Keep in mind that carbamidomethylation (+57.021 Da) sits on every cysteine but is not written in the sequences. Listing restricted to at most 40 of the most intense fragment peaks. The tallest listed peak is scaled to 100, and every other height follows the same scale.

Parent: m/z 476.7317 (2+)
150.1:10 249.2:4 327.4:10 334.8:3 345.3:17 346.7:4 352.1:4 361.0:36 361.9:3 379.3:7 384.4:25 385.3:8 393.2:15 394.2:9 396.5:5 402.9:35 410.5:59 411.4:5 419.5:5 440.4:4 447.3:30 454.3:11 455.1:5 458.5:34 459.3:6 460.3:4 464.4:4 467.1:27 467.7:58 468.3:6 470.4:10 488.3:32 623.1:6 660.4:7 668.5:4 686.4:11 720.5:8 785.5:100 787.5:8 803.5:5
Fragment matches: 785.5 = b7-H2O; 467.7 = precursor-H2O²⁺; 488.3 = b4-H2O; 447.3 = y4; 686.4 = b6-H2O; 150.1 = y1; 660.4 = y6; 803.5 = b7; 249.2 = y2
Match: EYGRPTVM
Posterior probability: 0.99
Mods: none
Elemental formula: C41H65N11O13S
Calculated mass: 951.4484 Da
Error: +0.5 ppm
Matched intensity: 40%
Bond coverage: 4 of 7
Protein match: Netrin-G2 (NTNG2, Q96CW9)
Taxon: Homo sapiens
Cleavage: one end was not made by the enzyme
Residues the ladder does not order: E1-Y2, G3-R4, P5-T6

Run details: Derived from Homo sapiens. The sample: strain: Expi293F; material: purified protein from PI-PLC-released cell supernatant; genotype: transient expression of HA-NTNG2; extract: HA affinity purification, in-gel chymotrypsin digest. The protease used was chymotrypsin. Run on LTQ Orbitrap Velos. Fragment masses are of low resolution, good to about 0.5 m/z.